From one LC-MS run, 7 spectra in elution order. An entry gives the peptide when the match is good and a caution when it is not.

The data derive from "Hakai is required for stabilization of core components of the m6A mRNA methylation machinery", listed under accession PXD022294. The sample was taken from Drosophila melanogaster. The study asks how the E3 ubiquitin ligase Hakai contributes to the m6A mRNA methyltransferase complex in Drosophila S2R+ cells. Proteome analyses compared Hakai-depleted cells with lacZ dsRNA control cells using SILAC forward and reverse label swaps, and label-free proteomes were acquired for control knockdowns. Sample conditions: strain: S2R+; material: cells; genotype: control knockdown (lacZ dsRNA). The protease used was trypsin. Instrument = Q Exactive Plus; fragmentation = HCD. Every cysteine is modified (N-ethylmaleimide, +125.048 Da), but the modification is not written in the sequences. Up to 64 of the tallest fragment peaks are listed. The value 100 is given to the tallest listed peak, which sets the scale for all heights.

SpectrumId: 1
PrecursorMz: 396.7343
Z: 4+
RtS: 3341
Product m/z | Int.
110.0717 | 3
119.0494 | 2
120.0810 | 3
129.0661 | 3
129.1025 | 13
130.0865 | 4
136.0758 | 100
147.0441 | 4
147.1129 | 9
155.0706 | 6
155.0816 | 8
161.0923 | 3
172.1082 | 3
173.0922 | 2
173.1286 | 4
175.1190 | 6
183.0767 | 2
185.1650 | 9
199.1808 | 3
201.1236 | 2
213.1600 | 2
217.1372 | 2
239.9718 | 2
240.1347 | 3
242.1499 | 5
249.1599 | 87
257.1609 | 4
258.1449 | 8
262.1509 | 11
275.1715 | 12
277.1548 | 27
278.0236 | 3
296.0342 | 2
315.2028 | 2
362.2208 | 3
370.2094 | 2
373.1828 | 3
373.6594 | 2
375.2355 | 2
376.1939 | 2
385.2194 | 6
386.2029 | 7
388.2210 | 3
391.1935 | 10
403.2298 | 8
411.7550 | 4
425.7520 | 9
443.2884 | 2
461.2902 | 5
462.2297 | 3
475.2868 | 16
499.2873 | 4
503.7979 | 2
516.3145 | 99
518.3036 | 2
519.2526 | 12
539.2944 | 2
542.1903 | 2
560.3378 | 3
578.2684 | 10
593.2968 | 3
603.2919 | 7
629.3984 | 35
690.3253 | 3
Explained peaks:
175.1190  y1
262.1509  y2
391.1935  y3
462.2297  y4
519.2526  y5
425.7520  b7(2+)
475.2868  b8(2+)
560.3378  b10(2+)
373.1828  y3-H2O
110.0717  immonium H
Best candidate: M(ox)KKPHIVVIGAESR with an M+3 precursor
Assignment confidence: favoured
Neutral mass: 1582.908 Da (M+3 peak)

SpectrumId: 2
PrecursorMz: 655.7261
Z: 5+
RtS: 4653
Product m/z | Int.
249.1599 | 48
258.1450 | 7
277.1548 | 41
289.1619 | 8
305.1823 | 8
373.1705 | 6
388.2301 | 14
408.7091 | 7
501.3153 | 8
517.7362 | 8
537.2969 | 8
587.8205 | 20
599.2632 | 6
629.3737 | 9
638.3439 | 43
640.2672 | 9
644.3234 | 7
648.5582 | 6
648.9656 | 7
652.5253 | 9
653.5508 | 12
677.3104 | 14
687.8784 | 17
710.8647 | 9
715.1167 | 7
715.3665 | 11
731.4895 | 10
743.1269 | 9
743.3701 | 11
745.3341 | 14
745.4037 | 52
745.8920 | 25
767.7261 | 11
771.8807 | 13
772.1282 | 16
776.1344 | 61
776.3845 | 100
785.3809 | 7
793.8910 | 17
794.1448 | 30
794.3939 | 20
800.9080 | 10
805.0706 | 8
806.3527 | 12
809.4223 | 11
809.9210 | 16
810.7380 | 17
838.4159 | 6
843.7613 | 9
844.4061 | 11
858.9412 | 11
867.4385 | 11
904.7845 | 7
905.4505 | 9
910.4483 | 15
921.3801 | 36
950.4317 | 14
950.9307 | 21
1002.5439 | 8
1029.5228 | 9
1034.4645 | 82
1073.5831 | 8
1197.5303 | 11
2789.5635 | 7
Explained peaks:
305.1823  y3
745.4037  y7
1002.5439  y9
1073.5831  y10
537.2969  y10(2+)
587.8205  y11(2+)
638.3439  y12(2+)
687.8784  y13(2+)
809.4223  y15(2+)
1029.5228  y19(2+)
767.7261  y21(3+)
810.7380  y22(3+)
843.7613  y23(3+)
867.4385  y24(3+)
910.4483  y25(3+)
745.3341  b7
373.1705  b7(2+)
844.4061  b8
950.4317  b17(2+)
800.9080  y15-NH3(2+)
809.9210  y15(2+)+i
950.9307  b17(2+)+i
Best candidate: TADEKEAVEDKPNQTQDVTTAEKPTLESAK with an M+1 precursor
Assignment confidence: probable
Share of listed intensity explained: 31%; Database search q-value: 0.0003; Neutral mass: 3273.594 Da (M+1 peak)

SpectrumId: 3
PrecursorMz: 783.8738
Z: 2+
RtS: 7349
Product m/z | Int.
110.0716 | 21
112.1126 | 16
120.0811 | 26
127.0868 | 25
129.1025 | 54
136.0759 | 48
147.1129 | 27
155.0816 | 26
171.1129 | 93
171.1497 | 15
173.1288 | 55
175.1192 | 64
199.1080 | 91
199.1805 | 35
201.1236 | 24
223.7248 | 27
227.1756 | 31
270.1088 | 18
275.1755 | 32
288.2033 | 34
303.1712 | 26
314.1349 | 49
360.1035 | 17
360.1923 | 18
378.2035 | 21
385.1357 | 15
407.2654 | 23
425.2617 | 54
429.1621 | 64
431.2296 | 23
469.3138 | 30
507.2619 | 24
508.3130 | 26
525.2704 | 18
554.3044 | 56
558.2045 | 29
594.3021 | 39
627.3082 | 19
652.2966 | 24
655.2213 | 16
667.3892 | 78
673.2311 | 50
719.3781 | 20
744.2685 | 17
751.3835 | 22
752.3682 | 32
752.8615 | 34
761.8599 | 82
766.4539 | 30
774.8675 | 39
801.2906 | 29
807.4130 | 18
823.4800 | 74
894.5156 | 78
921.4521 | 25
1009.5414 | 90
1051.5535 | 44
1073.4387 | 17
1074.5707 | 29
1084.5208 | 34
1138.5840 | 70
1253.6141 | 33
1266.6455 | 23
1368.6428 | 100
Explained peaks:
175.1192  y1
288.2033  y2
425.2617  y3
554.3044  y4
667.3892  y5
766.4539  y6
823.4800  y7
894.5156  y8
1009.5414  y9
1138.5840  y10
1253.6141  y11
627.3082  y11(2+)
1368.6428  y12
199.1080  b2
314.1349  b3
429.1621  b4
558.2045  b5
673.2311  b6
744.2685  b7
801.2906  b8
655.2213  b6-H2O
171.1129  a2
774.8675  precursor-H2O(2+)
360.1035  int(DDE)
110.0716  immonium H
Best candidate: (+26)-TADDEDAGVLEHLR
Assignment confidence: probable
Share of listed intensity explained: 54%; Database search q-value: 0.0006; Neutral mass: 1565.733 Da

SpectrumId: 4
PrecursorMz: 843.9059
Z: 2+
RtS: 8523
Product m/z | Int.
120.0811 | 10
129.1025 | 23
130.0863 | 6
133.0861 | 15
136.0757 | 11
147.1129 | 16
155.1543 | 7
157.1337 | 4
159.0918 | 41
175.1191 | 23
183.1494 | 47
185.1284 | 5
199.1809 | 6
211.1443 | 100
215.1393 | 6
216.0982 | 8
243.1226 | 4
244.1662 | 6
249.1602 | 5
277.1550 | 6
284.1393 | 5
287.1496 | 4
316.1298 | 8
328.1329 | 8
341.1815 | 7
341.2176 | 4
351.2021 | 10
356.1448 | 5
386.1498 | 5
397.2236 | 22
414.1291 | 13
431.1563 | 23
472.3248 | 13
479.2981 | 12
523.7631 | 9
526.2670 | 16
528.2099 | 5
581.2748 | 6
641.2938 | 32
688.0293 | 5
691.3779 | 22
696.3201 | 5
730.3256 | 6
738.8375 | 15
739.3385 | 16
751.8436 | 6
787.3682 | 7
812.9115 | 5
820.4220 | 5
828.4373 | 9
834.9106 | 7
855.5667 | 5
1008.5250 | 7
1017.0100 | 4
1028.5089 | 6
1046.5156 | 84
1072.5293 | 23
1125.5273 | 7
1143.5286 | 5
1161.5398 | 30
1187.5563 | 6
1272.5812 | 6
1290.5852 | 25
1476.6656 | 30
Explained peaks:
147.1129  y1
351.2021  y3
479.2981  y4
691.3779  y6
820.4220  y7
1046.5156  y9
523.7631  y9(2+)
1161.5398  y10
581.2748  y10(2+)
1290.5852  y11
1476.6656  y12
738.8375  y12(2+)
211.1443  b2
397.2236  b3
526.2670  b4
641.2938  b5
129.1025  y1-H2O
130.0863  y1-NH3
277.1550  y2-NH3
1028.5089  y9-H2O
1143.5286  y10-H2O
1272.5812  y11-H2O
730.3256  y12-NH3(2+)
183.1494  a2
316.1298  int(WE)
341.1815  int(PDK)
356.1448  int(PEE)
431.1563  int(WED)
528.2099  int(WEDP)
696.3201  int(PEEPDK)
120.0811  immonium F
159.0918  immonium W
739.3385  y12(2+)+i
Best candidate: (+26)-IAWEDPEEPDKGFK
Assignment confidence: favoured
Neutral mass: 1685.797 Da

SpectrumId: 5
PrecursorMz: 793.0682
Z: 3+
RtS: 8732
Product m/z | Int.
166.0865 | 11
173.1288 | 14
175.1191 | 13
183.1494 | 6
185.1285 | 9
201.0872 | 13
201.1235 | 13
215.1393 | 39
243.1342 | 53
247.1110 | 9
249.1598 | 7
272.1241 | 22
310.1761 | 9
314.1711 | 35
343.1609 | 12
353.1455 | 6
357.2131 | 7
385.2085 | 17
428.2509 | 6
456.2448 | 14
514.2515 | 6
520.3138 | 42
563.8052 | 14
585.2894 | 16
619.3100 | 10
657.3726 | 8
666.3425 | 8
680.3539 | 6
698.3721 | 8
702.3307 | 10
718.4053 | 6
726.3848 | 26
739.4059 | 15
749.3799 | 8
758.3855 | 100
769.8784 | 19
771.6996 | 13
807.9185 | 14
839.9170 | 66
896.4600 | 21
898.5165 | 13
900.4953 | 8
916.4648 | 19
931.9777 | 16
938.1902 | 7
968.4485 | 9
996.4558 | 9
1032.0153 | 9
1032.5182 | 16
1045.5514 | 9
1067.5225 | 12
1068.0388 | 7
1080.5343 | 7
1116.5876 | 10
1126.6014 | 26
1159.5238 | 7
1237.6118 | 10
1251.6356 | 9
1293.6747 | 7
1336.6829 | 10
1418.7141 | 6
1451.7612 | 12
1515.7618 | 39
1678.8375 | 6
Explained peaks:
310.1761  y2
520.3138  y4
657.3726  y5
898.5165  y8
1045.5514  y9
1116.5876  y10
666.3425  y12(2+)
1418.7141  y13
1515.7618  y14
758.3855  y14(2+)
1678.8375  y15
839.9170  y15(2+)
896.4600  y16(2+)
931.9777  y17(2+)
1032.0153  y19(2+)
243.1342  b2
314.1711  b3
385.2085  b4
514.2515  b5
585.2894  b6
698.3721  b7
1451.7612  y14-CH4SO
726.3848  y14-CH4SO(2+)
749.3799  y14-H2O(2+)
807.9185  y15-CH4SO(2+)
215.1393  a2
357.2131  a4
185.1285  int(AL)
201.0872  int(EA)
272.1241  int(EAA)
343.1609  int(AAEA)
1032.5182  y19(2+)+i
Best candidate: LEAAEALYPSSQAM(ox)GALHPIYK with an M+1 precursor
Assignment confidence: secure
Share of listed intensity explained: 66%; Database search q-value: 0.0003; Neutral mass: 2376.183 Da (M+1 peak)

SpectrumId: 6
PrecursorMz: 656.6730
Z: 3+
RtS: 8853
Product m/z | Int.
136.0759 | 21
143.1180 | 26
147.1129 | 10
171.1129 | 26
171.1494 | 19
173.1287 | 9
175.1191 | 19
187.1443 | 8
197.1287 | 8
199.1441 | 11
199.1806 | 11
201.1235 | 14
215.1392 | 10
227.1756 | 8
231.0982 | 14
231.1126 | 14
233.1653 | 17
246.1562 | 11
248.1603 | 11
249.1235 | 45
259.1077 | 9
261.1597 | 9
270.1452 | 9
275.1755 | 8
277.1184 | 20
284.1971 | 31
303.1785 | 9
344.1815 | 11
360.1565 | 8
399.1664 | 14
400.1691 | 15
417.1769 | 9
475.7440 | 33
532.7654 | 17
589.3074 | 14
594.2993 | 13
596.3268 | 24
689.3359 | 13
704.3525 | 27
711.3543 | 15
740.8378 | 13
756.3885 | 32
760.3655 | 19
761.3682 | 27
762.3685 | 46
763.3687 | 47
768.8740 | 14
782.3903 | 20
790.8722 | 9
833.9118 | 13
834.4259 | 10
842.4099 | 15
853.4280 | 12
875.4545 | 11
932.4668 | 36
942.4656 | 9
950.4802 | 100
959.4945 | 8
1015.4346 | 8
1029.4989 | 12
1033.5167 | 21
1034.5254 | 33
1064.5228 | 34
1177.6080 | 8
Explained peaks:
175.1191  y1
303.1785  y2
596.3268  y5
711.3543  y6
782.3903  y7
853.4280  y8
950.4802  y9
475.7440  y9(2+)
1064.5228  y10
532.7654  y10(2+)
1177.6080  y11
589.3074  y11(2+)
704.3525  y13(2+)
768.8740  y14(2+)
842.4099  y15(2+)
171.1129  b2
284.1971  b3
932.4668  y9-H2O
760.3655  y14-NH3(2+)
143.1180  a2
199.1806  int(LI-CO)
227.1756  int(LI)
231.0982  int(ET)
233.1653  int(IF-CO)
249.1235  int(FE-CO)
259.1077  int(FE-H2O)
261.1597  int(IF)
277.1184  int(FE)
344.1815  int(TEL)
Best candidate: GLIFETELNPAADGHVQR with an M+1 precursor
Assignment confidence: secure
Share of listed intensity explained: 55%; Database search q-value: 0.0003; Neutral mass: 1966.997 Da (M+1 peak)

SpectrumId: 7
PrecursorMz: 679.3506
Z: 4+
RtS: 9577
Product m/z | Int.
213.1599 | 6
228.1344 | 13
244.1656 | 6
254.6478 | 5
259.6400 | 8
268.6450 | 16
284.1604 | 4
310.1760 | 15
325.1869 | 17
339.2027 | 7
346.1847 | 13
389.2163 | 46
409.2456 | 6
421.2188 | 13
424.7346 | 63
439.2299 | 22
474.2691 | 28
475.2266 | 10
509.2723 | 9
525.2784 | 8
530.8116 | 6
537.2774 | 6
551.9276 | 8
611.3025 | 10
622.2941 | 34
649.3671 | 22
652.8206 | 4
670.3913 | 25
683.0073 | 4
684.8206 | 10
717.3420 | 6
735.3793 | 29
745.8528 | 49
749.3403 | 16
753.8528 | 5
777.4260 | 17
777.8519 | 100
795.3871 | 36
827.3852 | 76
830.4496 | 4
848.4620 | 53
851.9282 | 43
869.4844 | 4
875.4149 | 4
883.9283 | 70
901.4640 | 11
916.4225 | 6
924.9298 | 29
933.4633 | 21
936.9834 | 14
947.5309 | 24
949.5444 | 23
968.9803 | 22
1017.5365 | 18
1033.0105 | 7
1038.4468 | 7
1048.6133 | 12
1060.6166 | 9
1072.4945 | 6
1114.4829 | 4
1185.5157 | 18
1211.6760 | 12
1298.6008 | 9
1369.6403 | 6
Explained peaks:
537.2774  y4
525.2784  y8(2+)
611.3025  y10(2+)
684.8206  y11(2+)
749.3403  y12(2+)
777.8519  y13(2+)
827.3852  y14(2+)
551.9276  y14(3+)
883.9283  y15(2+)
933.4633  y16(2+)
968.9803  y17(2+)
1033.0105  y18(2+)
439.2299  b4
268.6450  b5(2+)
649.3671  b6
325.1869  b6(2+)
777.4260  b7
389.2163  b7(2+)
848.4620  b8
424.7346  b8(2+)
947.5309  b9
474.2691  b9(2+)
1060.6166  b10
530.8116  b10(2+)
652.8206  y11-CH4SO(2+)
717.3420  y12-CH4SO(2+)
745.8528  y13-CH4SO(2+)
795.3871  y14-CH4SO(2+)
851.9282  y15-CH4SO(2+)
875.4149  y15-NH3(2+)
901.4640  y16-CH4SO(2+)
936.9834  y17-CH4SO(2+)
421.2188  b4-H2O
259.6400  b5-H2O(2+)
830.4496  b8-H2O
213.1599  int(VL)
228.1344  int(NI)
339.2027  int(PLQ)
Best candidate: HSLTPLQAVLVGEM(ox)GDRENIQAYR with an M+1 precursor
Assignment confidence: secure
Share of listed intensity explained: 74%; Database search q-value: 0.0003; Neutral mass: 2713.373 Da (M+1 peak)